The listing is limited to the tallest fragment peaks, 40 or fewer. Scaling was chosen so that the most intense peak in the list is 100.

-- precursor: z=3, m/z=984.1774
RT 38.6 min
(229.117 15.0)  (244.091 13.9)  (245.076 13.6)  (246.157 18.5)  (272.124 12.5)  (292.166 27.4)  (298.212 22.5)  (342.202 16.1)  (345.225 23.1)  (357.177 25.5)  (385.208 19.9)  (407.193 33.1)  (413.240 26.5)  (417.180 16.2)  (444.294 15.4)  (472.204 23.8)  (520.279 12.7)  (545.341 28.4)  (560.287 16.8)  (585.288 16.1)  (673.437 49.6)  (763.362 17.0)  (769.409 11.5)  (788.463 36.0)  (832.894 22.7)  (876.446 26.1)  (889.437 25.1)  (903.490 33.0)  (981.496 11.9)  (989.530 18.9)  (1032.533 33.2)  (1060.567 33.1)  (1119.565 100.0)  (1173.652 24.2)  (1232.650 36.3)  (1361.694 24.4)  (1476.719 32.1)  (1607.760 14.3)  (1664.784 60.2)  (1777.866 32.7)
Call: YKDLQDIIAILGMDELSEDDKTVVAR
Est. probability: 99%
PTMs: none
Precursor error: +3.3 ppm
Explained intensity: 94%
Bond coverage: 22 of 25
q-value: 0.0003
Protein match: ATP synthase subunit beta (atpD, A0A0K2G7Z8)
Marked peaks: 229.117 internal DL, 244.091 internal QD, 245.076 internal DE, 246.157 y2, 292.166 b2, 298.212 internal IIA, 342.202 internal DII, 345.225 y3, 357.177 internal DLQ, 407.193 b3, 413.240 internal DIIA, 417.180 internal LGMD, 444.294 y4, 472.204 internal DLQD, 520.279 b4, 545.341 y5, 560.287 y10^2, 673.437 y6, 763.362 b6, 788.463 y7, 832.894 y15^2, 876.446 b7, 889.437 y16^2, 903.490 y8, 981.496 y18^2, 989.530 b8, 1032.533 y9, 1060.567 b9, 1119.565 y10, 1173.652 b10, 1232.650 y11, 1361.694 y12, 1476.719 y13, 1607.760 y14, 1664.784 y15, 1777.866 y16

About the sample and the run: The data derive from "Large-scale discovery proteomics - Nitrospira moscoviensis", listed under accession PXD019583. Organism of origin: Nitrospira moscoviensis. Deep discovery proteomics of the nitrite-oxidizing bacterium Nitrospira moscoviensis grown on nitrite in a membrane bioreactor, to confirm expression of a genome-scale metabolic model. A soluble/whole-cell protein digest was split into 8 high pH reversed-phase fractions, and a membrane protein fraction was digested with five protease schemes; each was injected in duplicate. Sample conditions: strain: M-1; genome: NZ_CP011801.1; material: cells; medium: NOB mineral salts medium with nitrite; setting: membrane bioreactor, steady state; extract: membrane protein fraction (DDM solubilised). The proteins were cleaved with trypsin. These spectra were measured on Q Exactive.